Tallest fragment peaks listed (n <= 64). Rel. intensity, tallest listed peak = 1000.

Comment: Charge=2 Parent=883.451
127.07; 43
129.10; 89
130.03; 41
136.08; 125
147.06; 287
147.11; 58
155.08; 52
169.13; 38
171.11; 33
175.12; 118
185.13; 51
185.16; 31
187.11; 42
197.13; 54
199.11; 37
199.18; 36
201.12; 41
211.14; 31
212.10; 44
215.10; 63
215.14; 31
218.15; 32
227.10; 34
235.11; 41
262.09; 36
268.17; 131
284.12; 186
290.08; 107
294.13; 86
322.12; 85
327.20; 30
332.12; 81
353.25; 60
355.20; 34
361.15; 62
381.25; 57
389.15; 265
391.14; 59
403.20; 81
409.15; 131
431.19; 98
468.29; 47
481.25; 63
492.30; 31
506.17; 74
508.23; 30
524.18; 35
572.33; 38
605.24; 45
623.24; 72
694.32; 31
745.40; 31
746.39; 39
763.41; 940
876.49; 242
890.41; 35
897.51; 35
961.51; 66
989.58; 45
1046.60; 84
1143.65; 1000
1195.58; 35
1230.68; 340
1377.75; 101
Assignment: VDC[Propionamide]FSPGLIPSSGLFR
Probability: 0.90
PTMs: propionamide on C3; Chemical formula: C80H124N20O23S; Calculated monoisotopic mass: 1764.8869 Da; Intensity explained: 69%; Backbone bonds with an ion: 10 of 15; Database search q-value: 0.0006; Protein's organism: Ectocarpus siliculosus; Measured neutral mass: 1764.887 Da; Order not shown by the fragments: V1-D2, P10-S12, G13-F15
Ions assigned:
155.08  int PG
171.11  int GL
175.12  y1
187.11  a2
211.14  int IP
215.10  b2
235.11  int FS
262.09  int DC[Propionamide]-CO
268.17  int PGL
290.08  int DC[Propionamide]
294.13  int C[Propionamide]F-CO
322.12  int C[Propionamide]F
361.15  a3
381.25  int PGLI
389.15  b3
391.14  int C[Propionamide]FS-H2O
409.15  int C[Propionamide]FS
492.30  y4
524.18  int DC[Propionamide]FS
572.33  y11²⁺
605.24  b5-H2O
623.24  b5
745.40  y7-H2O
746.39  y7-NH3
763.41  y7
876.49  y8
890.41  b8
989.58  y9
1046.60  y10
1143.65  y11
1230.68  y12
1377.75  y13

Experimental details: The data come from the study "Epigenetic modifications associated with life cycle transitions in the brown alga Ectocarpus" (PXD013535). Sample: Ectocarpus siliculosus. Recorded for this sample: strain: Ec32; material: histones from isolated nuclei; extract: acid-extracted histones, SDS-PAGE gel band, protease digest. The protease here was trypsin. How were the spectra acquired? On Q Exactive HF-X, using HCD.